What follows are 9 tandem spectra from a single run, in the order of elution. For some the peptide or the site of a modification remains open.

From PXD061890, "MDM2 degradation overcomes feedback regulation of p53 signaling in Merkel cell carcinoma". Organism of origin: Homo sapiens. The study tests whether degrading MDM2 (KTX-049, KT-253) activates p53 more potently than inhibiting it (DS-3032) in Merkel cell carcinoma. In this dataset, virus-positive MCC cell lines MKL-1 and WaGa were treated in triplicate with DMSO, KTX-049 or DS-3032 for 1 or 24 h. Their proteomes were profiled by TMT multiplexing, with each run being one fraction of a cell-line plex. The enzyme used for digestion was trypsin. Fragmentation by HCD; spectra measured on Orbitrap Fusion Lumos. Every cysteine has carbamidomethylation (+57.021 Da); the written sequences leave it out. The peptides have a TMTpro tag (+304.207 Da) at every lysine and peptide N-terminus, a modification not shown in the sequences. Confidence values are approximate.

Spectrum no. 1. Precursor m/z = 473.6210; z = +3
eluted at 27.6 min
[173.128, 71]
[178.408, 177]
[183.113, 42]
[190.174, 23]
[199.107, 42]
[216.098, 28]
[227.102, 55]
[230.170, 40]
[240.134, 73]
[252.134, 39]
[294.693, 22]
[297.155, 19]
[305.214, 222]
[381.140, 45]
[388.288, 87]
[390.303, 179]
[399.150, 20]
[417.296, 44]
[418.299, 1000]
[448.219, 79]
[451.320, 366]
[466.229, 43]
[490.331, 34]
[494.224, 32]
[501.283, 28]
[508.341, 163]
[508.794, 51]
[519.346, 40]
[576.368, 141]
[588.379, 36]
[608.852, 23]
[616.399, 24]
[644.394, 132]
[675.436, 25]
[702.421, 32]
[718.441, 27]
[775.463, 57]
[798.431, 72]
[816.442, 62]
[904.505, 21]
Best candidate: LPEGD[Dehydrated]LGK (probable)
Molecular formula: C52[13C]14H109N11[15N]4O18; Calculated monoisotopic mass: 1417.8426 Da
Peak identities:
[173.128, 71] (n/a)
[178.408, 177] (n/a)
[183.113, 42] (n/a)
[190.174, 23] (n/a)
[199.107, 42] (int PE-CO)
[216.098, 28] (n/a)
[227.102, 55] (int PE)
[230.170, 40] (n/a)
[240.134, 73] (n/a)
[252.134, 39] (n/a)
[294.693, 22] (n/a)
[297.155, 19] (n/a)
[305.214, 222] (cleaved tag)
[381.140, 45] (int PEGD[Dehydrated])
[388.288, 87] (n/a)
[390.303, 179] (a1)
[399.150, 20] (n/a)
[417.296, 44] (n/a)
[418.299, 1000] (b1)
[448.219, 79] (n/a)
[451.320, 366] (y1)
[466.229, 43] (n/a)
[490.331, 34] (y2-H2O)
[494.224, 32] (int PEGD[Dehydrated]L)
[501.283, 28] (y7^2)
[508.341, 163] (y2)
[508.794, 51] (n/a)
[519.346, 40] (n/a)
[576.368, 141] (n/a)
[588.379, 36] (n/a)
[608.852, 23] (n/a)
[616.399, 24] (a3)
[644.394, 132] (b3)
[675.436, 25] (n/a)
[702.421, 32] (n/a)
[718.441, 27] (y4)
[775.463, 57] (y5)
[798.431, 72] (b5)
[816.442, 62] (n/a)
[904.505, 21] (y6)

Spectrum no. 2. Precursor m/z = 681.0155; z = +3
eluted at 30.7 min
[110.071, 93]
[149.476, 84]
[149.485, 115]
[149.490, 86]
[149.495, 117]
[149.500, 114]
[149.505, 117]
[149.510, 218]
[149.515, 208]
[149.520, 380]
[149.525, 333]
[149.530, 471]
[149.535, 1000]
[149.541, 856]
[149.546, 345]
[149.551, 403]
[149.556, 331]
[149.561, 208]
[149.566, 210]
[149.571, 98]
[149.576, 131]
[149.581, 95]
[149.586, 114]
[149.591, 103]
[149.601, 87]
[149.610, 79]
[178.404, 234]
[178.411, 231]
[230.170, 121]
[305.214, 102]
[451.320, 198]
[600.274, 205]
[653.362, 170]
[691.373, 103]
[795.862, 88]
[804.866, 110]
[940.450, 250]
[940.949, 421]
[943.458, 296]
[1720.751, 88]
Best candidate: unassigned

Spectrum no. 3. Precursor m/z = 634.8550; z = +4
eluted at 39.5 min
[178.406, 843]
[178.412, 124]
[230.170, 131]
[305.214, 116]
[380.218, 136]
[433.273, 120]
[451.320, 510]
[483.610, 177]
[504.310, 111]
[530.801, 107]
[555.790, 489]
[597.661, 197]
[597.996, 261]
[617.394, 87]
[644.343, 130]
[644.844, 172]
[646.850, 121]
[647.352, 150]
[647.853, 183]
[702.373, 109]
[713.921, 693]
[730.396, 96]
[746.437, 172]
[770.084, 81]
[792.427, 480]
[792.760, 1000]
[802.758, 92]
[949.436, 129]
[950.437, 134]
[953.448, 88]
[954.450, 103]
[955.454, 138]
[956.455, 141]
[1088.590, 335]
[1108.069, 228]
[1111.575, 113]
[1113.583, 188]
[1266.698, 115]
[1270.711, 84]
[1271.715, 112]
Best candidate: QALEGGIDPLRPPEANTK and a sodium ion in place of a proton (+21.982 Da), position not fixed by the fragments (possible)
Peak identities:
[178.406, 843] (n/a)
[178.412, 124] (n/a)
[230.170, 131] (n/a)
[305.214, 116] (cleaved tag)
[380.218, 136] (n/a)
[433.273, 120] (b1)
[451.320, 510] (y1)
[483.610, 177] (n/a)
[504.310, 111] (b2)
[530.801, 107] (y7^2)
[555.790, 489] (n/a)
[597.661, 197] (y14^3)
[597.996, 261] (y14^3 13C)
[617.394, 87] (b3)
[644.343, 130] (n/a)
[644.844, 172] (n/a)
[646.850, 121] (n/a)
[647.352, 150] (n/a)
[647.853, 183] (n/a)
[702.373, 109] (n/a)
[713.921, 693] (y10^2)
[730.396, 96] (b11-NH3^2)
[746.437, 172] (b4)
[770.084, 81] (n/a)
[792.427, 480] (n/a)
[792.760, 1000] (n/a)
[802.758, 92] (n/a)
[949.436, 129] (n/a)
[950.437, 134] (n/a)
[953.448, 88] (n/a)
[954.450, 103] (n/a)
[955.454, 138] (n/a)
[956.455, 141] (n/a)
[1088.590, 335] (n/a)
[1108.069, 228] (n/a)
[1111.575, 113] (n/a)
[1113.583, 188] (n/a)
[1266.698, 115] (n/a)
[1270.711, 84] (n/a)
[1271.715, 112] (n/a)

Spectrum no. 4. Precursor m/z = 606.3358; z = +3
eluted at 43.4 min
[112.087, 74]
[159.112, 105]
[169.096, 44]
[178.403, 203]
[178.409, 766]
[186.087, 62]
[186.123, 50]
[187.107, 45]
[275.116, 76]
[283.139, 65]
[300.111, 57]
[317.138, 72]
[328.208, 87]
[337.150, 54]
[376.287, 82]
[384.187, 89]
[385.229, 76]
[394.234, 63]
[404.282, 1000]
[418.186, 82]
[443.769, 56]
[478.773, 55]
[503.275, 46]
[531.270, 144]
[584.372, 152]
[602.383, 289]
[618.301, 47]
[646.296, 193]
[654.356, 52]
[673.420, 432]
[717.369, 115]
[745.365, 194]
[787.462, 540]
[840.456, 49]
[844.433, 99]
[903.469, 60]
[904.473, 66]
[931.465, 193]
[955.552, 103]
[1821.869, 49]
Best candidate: VPTANVSVVDLT[Dehydrated]CR (unlikely)
Peak identities:
[112.087, 74] (imm R-NH3)
[159.112, 105] (int VS-CO)
[169.096, 44] (int VS-H2O)
[178.403, 203] (n/a)
[178.409, 766] (n/a)
[186.087, 62] (int AN)
[186.123, 50] (n/a)
[187.107, 45] (int VS)
[275.116, 76] (n/a)
[283.139, 65] (n/a)
[300.111, 57] (n/a)
[317.138, 72] (y2-H2O)
[328.208, 87] (n/a)
[337.150, 54] (n/a)
[376.287, 82] (a1)
[384.187, 89] (int PTAN)
[385.229, 76] (n/a)
[394.234, 63] (n/a)
[404.282, 1000] (b1)
[418.186, 82] (y3)
[443.769, 56] (n/a)
[478.773, 55] (n/a)
[503.275, 46] (n/a)
[531.270, 144] (y4)
[584.372, 152] (b3-H2O)
[602.383, 289] (b3)
[618.301, 47] (n/a)
[646.296, 193] (y5)
[654.356, 52] (n/a)
[673.420, 432] (b4)
[717.369, 115] (n/a)
[745.365, 194] (y6)
[787.462, 540] (b5)
[840.456, 49] (n/a)
[844.433, 99] (y7)
[903.469, 60] (n/a)
[904.473, 66] (n/a)
[931.465, 193] (y8)
[955.552, 103] (b7-H2O)
[1821.869, 49] (n/a)

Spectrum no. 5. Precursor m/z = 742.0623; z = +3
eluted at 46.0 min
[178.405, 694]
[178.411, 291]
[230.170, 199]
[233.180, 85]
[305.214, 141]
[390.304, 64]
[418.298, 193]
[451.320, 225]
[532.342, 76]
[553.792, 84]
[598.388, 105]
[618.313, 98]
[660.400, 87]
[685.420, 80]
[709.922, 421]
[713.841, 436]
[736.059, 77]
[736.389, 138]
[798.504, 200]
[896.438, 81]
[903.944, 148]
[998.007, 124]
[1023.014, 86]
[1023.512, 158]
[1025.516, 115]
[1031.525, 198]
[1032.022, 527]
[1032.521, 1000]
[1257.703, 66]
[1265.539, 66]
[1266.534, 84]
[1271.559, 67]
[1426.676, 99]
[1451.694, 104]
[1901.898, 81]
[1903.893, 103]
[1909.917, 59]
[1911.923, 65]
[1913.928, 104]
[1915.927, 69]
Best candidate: INQLSEENGDLSFK + a sodium ion in place of a proton (+21.982 Da) (site open) (probable)
Peak identities:
[178.405, 694] (n/a)
[178.411, 291] (n/a)
[230.170, 199] (n/a)
[233.180, 85] (n/a)
[305.214, 141] (cleaved tag)
[390.304, 64] (a1)
[418.298, 193] (b1)
[451.320, 225] (y1)
[532.342, 76] (b2)
[553.792, 84] (n/a)
[598.388, 105] (y2)
[618.313, 98] (y8^2)
[660.400, 87] (b3)
[685.420, 80] (y3)
[709.922, 421] (n/a)
[713.841, 436] (n/a)
[736.059, 77] (precursor-H2O^3)
[736.389, 138] (precursor-NH3^3)
[798.504, 200] (y4)
[896.438, 81] (n/a)
[903.944, 148] (y13^2)
[998.007, 124] (n/a)
[1023.014, 86] (n/a)
[1023.512, 158] (n/a)
[1025.516, 115] (n/a)
[1031.525, 198] (n/a)
[1032.022, 527] (n/a)
[1032.521, 1000] (n/a)
[1257.703, 66] (n/a)
[1265.539, 66] (n/a)
[1266.534, 84] (n/a)
[1271.559, 67] (n/a)
[1426.676, 99] (b10)
[1451.694, 104] (y10)
[1901.898, 81] (n/a)
[1903.893, 103] (n/a)
[1909.917, 59] (n/a)
[1911.923, 65] (n/a)
[1913.928, 104] (n/a)
[1915.927, 69] (n/a)

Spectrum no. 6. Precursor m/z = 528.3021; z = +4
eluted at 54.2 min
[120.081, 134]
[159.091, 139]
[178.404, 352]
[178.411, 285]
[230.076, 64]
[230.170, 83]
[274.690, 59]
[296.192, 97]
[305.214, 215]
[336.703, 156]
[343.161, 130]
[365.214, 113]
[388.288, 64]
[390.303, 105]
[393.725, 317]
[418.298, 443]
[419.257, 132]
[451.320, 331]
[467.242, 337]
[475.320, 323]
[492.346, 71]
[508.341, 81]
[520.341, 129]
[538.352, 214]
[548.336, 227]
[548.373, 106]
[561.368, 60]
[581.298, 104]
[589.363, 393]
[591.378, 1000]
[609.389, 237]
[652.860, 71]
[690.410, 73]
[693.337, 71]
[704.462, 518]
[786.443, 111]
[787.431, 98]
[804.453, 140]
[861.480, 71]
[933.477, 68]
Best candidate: unidentified

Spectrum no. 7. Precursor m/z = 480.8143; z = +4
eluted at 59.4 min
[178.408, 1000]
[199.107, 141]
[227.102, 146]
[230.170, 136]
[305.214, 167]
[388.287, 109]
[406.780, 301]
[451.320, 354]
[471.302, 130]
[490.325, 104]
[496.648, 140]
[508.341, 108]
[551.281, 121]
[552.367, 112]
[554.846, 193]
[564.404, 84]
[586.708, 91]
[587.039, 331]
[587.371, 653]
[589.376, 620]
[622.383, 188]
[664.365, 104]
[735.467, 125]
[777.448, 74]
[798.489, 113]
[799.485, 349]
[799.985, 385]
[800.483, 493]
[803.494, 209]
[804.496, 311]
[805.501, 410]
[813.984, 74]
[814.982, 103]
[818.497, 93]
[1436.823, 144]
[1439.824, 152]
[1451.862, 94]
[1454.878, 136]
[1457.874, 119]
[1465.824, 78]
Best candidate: unknown

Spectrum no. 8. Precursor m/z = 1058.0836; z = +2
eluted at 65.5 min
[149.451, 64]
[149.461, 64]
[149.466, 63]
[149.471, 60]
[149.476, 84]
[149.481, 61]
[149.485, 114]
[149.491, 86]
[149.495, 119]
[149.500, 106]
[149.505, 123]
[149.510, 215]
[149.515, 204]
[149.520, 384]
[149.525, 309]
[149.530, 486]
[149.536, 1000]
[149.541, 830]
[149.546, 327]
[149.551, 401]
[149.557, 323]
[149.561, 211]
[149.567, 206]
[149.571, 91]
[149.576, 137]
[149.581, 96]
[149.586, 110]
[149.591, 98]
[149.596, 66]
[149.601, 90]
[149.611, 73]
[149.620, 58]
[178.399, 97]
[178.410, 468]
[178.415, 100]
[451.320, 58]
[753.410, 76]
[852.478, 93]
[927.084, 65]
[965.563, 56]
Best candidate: DVYAVLQLEAEEK (unlikely)
Peak identities:
[149.451, 64] (n/a)
[149.461, 64] (n/a)
[149.466, 63] (n/a)
[149.471, 60] (n/a)
[149.476, 84] (n/a)
[149.481, 61] (n/a)
[149.485, 114] (n/a)
[149.491, 86] (n/a)
[149.495, 119] (n/a)
[149.500, 106] (n/a)
[149.505, 123] (n/a)
[149.510, 215] (n/a)
[149.515, 204] (n/a)
[149.520, 384] (n/a)
[149.525, 309] (n/a)
[149.530, 486] (n/a)
[149.536, 1000] (n/a)
[149.541, 830] (n/a)
[149.546, 327] (n/a)
[149.551, 401] (n/a)
[149.557, 323] (n/a)
[149.561, 211] (n/a)
[149.567, 206] (n/a)
[149.571, 91] (n/a)
[149.576, 137] (n/a)
[149.581, 96] (n/a)
[149.586, 110] (n/a)
[149.591, 98] (n/a)
[149.596, 66] (n/a)
[149.601, 90] (n/a)
[149.611, 73] (n/a)
[149.620, 58] (n/a)
[178.399, 97] (n/a)
[178.410, 468] (n/a)
[178.415, 100] (n/a)
[451.320, 58] (y1)
[753.410, 76] (b4)
[852.478, 93] (b5)
[927.084, 65] (n/a)
[965.563, 56] (b6)

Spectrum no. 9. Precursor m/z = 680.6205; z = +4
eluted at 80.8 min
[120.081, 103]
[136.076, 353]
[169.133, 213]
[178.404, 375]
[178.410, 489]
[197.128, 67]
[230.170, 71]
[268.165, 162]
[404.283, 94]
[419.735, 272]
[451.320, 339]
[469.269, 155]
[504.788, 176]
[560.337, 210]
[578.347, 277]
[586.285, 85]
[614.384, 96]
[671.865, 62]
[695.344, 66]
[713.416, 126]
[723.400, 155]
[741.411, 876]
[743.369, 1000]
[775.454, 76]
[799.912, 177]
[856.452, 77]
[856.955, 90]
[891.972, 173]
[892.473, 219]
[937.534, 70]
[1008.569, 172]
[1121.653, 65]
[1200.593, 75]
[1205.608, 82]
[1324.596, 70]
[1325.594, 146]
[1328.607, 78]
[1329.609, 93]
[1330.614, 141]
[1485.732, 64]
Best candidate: VSSYPVALIPGQFQEYYK plus a sodium ion in place of a proton (+21.982 Da), site not determined (probable)
Peak identities:
[120.081, 103] (imm F)
[136.076, 353] (imm Y)
[169.133, 213] (int PV-CO)
[178.404, 375] (n/a)
[178.410, 489] (n/a)
[197.128, 67] (int PV)
[230.170, 71] (n/a)
[268.165, 162] (int PVA)
[404.283, 94] (b1)
[419.735, 272] (n/a)
[451.320, 339] (y1)
[469.269, 155] (n/a)
[504.788, 176] (n/a)
[560.337, 210] (b3-H2O)
[578.347, 277] (b3)
[586.285, 85] (n/a)
[614.384, 96] (y2)
[671.865, 62] (n/a)
[695.344, 66] (n/a)
[713.416, 126] (a4)
[723.400, 155] (b4-H2O)
[741.411, 876] (b4)
[743.369, 1000] (y9^2)
[775.454, 76] (n/a)
[799.912, 177] (y10^2)
[856.452, 77] (y11^2)
[856.955, 90] (y11^2 13C)
[891.972, 173] (y12^2)
[892.473, 219] (y12^2 13C)
[937.534, 70] (b6)
[1008.569, 172] (b7)
[1121.653, 65] (b8)
[1200.593, 75] (n/a)
[1205.608, 82] (n/a)
[1324.596, 70] (n/a)
[1325.594, 146] (n/a)
[1328.607, 78] (n/a)
[1329.609, 93] (n/a)
[1330.614, 141] (n/a)
[1485.732, 64] (y9)